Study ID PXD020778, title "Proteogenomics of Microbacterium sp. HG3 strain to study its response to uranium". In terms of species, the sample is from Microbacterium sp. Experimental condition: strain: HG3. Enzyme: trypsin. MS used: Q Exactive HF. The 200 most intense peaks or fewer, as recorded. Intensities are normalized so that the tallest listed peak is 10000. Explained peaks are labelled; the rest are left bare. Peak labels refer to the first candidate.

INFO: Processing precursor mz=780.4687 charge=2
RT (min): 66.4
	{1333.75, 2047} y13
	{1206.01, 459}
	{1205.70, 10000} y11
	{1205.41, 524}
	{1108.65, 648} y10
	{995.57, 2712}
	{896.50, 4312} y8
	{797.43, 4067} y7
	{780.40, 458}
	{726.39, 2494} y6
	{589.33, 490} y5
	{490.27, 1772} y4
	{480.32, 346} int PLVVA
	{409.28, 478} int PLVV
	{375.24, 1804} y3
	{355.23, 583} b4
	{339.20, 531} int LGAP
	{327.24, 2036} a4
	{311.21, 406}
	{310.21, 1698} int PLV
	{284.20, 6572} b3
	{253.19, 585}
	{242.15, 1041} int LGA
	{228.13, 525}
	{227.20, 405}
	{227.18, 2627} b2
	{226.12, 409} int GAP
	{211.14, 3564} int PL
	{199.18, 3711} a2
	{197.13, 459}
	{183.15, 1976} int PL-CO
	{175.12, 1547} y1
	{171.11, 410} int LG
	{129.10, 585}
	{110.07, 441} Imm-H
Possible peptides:
- LLGAPLVVAHVDVTR: confident
Mods: none; Elemental formula: C71H122N20O19; Precursor mass error: +2.1 ppm; Cleavages seen: 11 of 14; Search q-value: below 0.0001; Measured neutral mass: 1558.923 Da